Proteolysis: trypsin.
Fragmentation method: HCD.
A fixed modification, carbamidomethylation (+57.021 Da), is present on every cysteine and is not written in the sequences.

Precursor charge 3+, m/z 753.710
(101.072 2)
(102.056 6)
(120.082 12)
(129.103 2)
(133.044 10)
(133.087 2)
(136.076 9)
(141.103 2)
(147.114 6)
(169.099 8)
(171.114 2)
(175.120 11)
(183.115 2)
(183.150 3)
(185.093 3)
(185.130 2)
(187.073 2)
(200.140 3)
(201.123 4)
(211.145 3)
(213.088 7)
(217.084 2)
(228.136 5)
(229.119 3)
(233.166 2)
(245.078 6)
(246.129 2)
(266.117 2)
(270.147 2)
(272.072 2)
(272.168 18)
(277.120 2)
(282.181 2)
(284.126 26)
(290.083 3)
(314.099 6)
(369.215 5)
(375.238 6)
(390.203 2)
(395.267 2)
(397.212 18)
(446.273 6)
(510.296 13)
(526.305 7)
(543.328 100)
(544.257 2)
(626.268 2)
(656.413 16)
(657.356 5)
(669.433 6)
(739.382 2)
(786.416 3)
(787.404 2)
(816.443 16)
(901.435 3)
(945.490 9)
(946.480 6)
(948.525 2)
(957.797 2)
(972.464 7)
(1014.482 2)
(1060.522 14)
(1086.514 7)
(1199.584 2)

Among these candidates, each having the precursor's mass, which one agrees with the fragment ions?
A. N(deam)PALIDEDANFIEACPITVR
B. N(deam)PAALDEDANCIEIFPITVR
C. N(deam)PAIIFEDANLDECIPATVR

C - N(deam)PAIIFEDANLDECIPATVR. b and y ions that find a matching peak: 8 for A, 4 for B and 19 for C.

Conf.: confident, 99%
Peak annotations: immonium E 102.056, immonium F 120.082, immonium C(cam) 133.044, internal PA-28 141.103, internal PA 169.099, y1 175.120, internal TV-18 183.115, internal IP-28 183.150, a2 185.093, internal AI 185.130, internal DA 187.073, internal NL-28 200.140, internal TV 201.123, internal IP 211.145, b2 213.088, internal ED-28 217.084, internal NL 228.136, internal LD 229.119, internal ED 245.078, b3-18 266.117, internal PAT 270.147, internal EC-18 272.072, y5^2+ 272.168, internal FE 277.120, internal PAI 282.181, b3 284.126, internal EC 290.083, a4 369.215, y3 375.238, internal IFE 390.203, internal PAII 395.267, b4 397.212, y4 446.273, b5 510.296, y5-17 526.305, y5 543.328, y6 656.413, b6 657.356, b7 786.416, y7 816.443, b8 901.435, y8 945.490, b9 972.464, y9 1060.522, b10 1086.514, b11 1199.584